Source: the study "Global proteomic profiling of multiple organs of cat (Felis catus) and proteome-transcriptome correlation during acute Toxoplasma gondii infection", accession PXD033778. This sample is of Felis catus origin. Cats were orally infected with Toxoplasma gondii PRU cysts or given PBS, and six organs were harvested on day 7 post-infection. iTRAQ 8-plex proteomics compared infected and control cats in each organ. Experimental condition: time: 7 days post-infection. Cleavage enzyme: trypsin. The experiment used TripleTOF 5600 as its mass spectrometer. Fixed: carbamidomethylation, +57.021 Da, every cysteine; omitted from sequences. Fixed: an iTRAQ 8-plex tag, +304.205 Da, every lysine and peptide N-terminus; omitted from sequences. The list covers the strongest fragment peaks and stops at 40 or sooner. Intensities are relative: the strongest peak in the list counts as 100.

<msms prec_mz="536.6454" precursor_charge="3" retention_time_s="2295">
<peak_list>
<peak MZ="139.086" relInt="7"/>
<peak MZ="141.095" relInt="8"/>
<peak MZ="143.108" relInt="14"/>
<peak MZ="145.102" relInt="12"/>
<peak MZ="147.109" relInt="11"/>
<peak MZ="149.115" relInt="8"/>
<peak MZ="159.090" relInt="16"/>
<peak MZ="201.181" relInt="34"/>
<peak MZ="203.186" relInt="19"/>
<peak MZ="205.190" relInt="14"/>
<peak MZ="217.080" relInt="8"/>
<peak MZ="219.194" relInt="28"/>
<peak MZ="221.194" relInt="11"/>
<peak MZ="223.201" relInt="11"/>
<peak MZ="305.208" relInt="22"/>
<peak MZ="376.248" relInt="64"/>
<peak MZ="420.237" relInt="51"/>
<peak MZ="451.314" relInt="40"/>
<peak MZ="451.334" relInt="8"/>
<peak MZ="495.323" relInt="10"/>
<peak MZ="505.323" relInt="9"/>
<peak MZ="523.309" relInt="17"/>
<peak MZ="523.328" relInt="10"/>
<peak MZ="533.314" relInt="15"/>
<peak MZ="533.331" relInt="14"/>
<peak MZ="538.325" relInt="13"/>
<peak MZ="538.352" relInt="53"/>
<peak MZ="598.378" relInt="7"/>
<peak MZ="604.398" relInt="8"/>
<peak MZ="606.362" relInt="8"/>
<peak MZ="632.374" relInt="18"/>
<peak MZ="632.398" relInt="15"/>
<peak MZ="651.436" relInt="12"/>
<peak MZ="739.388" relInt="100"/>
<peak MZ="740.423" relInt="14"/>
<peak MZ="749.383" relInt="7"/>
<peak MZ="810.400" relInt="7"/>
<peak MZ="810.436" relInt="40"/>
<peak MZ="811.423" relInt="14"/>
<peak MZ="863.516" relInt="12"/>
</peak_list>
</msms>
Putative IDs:
#1 AFTDAFLSK (very strong)
Mods: only the fixed ones | Theoretical neutral mass: 1606.9180 Da | Mass error: -2.3 ppm | Share of listed intensity explained: 45% | Bond coverage: 7 of 8 | Organism: Felis catus | Residues the ladder does not order: T3-D4
Assignments: 451.314 [y1], 538.352 [y2], 651.436 [y3], 376.248 [b1], 523.309 [b2], 739.388 [b4], 810.436 [b5], 606.362 [b3-H2O], 495.323 [a2], 217.080 [TD internal]